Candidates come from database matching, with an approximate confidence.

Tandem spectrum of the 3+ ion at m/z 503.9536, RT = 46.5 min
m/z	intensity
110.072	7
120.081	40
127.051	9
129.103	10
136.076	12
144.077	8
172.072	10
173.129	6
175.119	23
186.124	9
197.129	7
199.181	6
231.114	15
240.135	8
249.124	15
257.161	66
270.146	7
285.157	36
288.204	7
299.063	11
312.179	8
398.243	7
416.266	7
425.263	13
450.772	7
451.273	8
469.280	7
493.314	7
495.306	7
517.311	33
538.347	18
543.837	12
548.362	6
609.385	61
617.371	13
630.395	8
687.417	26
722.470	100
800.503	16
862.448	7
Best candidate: EFFTK(+57.02)LGITQLR, probability 90%
Precursor mass error: +2.6 ppm
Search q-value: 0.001
Protein match: Phenylalanine--tRNA ligase alpha subunit (FARSA, Q9Y285)
Precursor neutral mass: 1508.839 Da
Assigned peaks: 120.081 is imm F, 175.119 is y1, 249.124 is a2, 288.204 is y2, 416.266 is y3, 493.314 is y8++, 517.311 is y4, 543.837 is y9++, 617.371 is y10++, 630.395 is y5, 687.417 is y6, 800.503 is y7, 862.448 is b7-H2O

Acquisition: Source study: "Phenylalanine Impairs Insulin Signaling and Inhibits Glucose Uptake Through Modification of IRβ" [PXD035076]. The sample was obtained from Homo sapiens. The proteins were cleaved with trypsin. The measurements used Orbitrap Fusion Lumos as the mass spectrometer and HCD for fragmentation.